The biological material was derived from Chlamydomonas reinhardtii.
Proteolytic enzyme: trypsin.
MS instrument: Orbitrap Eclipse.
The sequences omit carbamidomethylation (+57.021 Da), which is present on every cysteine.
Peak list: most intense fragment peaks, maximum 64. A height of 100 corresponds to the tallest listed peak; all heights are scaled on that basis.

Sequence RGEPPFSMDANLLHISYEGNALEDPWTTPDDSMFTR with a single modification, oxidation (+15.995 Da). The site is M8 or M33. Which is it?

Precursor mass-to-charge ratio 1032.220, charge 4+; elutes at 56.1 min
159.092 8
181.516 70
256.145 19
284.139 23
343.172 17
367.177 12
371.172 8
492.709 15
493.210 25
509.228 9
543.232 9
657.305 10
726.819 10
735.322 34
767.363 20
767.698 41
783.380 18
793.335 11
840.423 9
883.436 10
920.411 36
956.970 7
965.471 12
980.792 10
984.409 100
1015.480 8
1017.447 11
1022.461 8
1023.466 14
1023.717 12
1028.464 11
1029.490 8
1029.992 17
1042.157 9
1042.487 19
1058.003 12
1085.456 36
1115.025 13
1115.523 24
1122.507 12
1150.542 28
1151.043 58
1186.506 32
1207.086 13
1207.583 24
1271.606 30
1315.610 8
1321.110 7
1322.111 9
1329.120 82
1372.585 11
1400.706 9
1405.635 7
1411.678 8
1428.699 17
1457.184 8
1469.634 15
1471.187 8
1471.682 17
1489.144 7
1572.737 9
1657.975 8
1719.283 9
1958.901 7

The ion evidence from y8 at 984.409, y9 at 1085.456 and b24²⁺ at 1329.120 matches a modified M33 and not a modification on M8. Localized to M33: RGEPPFSMDANLLHISYEGNALEDPWTTPDDSM(ox)FTR.

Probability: 99%
Interpreted peaks: 159.09 [imm W], 256.15 [int. PW-CO], 284.14 [int. PW], 343.17 [b3], 492.71 [y8²⁺], 509.23 [b9²⁺], 543.23 [y9²⁺], 657.31 [y5], 735.32 [y12²⁺], 767.36 [b21³⁺], 767.70 [b21³⁺ iso1], 783.38 [b14²⁺], 883.44 [b16²⁺], 920.41 [y8-CH4SO], 980.79 [b26³⁺], 984.41 [y8], 1017.45 [b9], 1029.49 [b18²⁺], 1029.99 [b18²⁺ iso1], 1058.00 [b19²⁺], 1085.46 [y9], 1115.03 [b20²⁺], 1115.52 [b20²⁺ iso1], 1122.51 [y10-CH4SO], 1150.54 [b21²⁺], 1151.04 [b21²⁺ iso1], 1186.51 [y10], 1207.09 [b22²⁺], 1207.58 [b22²⁺ iso1], 1271.61 [b23²⁺], 1315.61 [b12], 1329.12 [b24²⁺], 1372.59 [y11], 1400.71 [a13], 1405.64 [y12-CH4SO], 1411.68 [b13-NH3], 1428.70 [b13], 1469.63 [y12]